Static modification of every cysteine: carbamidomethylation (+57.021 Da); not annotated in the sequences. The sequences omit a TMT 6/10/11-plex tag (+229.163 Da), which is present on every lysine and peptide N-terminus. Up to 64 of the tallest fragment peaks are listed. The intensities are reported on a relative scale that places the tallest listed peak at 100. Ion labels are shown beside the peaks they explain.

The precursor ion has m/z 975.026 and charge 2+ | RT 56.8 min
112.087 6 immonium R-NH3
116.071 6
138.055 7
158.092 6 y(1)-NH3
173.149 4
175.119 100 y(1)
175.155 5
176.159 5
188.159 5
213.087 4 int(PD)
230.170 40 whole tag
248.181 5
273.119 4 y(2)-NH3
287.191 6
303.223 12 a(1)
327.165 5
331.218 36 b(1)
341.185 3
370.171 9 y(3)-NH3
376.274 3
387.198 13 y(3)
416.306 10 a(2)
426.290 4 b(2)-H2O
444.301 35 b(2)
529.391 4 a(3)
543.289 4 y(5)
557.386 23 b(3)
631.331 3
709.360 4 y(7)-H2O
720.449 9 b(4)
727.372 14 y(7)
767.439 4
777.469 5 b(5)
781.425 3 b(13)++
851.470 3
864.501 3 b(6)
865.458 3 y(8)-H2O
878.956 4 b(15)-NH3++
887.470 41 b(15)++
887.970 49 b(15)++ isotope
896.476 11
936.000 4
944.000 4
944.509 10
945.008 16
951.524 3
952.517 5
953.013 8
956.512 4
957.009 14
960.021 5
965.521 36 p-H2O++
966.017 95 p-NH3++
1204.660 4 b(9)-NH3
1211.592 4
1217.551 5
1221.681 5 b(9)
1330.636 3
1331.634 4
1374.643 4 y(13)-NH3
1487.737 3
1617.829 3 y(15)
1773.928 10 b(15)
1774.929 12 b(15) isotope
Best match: TIIYGSSNRPSGVPDR via the M+1 peak [fairly high]
Modified residues: only the fixed ones
Molecular formula: C81[13C]4H139N24[15N]O27
Intensity explained: 78%
Neutral mass: 1948.037 Da (M+1 peak)

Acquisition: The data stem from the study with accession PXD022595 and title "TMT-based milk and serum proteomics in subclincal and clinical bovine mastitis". The sample analysed here came from Bos taurus. The enzyme used for digestion was trypsin. Measured on Q Exactive.